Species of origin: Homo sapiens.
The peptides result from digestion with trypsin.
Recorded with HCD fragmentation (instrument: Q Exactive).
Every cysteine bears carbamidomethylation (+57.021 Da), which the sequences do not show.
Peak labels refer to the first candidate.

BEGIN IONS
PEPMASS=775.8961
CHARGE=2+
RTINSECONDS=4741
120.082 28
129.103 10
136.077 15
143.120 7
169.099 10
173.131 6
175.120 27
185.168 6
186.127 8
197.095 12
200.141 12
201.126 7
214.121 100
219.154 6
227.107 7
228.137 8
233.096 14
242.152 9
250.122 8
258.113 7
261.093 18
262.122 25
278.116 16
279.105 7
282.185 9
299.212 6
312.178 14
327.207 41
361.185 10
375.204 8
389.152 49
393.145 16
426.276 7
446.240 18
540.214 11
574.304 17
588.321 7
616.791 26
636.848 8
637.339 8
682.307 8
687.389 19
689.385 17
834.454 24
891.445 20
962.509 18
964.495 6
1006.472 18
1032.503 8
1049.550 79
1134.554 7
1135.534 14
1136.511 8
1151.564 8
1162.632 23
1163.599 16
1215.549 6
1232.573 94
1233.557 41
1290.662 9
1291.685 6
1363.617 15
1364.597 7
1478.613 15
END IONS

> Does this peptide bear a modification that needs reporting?
No reportable modification.

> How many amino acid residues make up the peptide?
13 residues long.

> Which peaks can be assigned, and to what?
175.120 → y1
375.204 → y3
446.240 → y4
574.304 → y5
687.389 → y6
834.454 → y7
962.509 → y8
1049.550 → y9
1162.632 → y10
261.093 → b2
389.152 → b3
636.848 → y11-H2O++
637.339 → y11-NH3++
233.096 → a2
120.082 → Imm-F

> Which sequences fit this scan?
- MEQISQFLQAAER [very high, 99%]

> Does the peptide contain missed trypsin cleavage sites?
No.